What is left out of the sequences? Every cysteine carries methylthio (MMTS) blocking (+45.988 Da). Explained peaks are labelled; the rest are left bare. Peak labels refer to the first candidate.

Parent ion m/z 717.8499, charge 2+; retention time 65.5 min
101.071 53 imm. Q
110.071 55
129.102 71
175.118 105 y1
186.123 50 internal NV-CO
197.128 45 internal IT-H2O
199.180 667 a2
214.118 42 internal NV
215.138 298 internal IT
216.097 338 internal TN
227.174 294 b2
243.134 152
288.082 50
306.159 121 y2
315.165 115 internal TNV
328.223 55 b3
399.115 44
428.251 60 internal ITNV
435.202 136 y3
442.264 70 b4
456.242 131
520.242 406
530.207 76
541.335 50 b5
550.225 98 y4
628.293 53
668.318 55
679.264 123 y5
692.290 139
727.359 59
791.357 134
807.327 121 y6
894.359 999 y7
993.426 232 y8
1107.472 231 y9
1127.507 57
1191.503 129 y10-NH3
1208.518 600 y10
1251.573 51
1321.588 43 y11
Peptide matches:
1) IITNVSQEDEMR | high, 99%
Modified residues: none; Formula: C58H99N17O23S; Calculated monoisotopic mass: 1433.6820 Da; Organism: Saccharomyces cerevisiae; Measured neutral mass: 1433.685 Da

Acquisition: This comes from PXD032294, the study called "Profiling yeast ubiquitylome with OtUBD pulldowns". Material from Saccharomyces cerevisiae was analysed. Conditions of this sample: material: whole cell lysate, affinity pulldown eluate; medium: YPD; time: mid-exponential phase. Protein cleavage by trypsin. For these measurements the instrument was Q Exactive.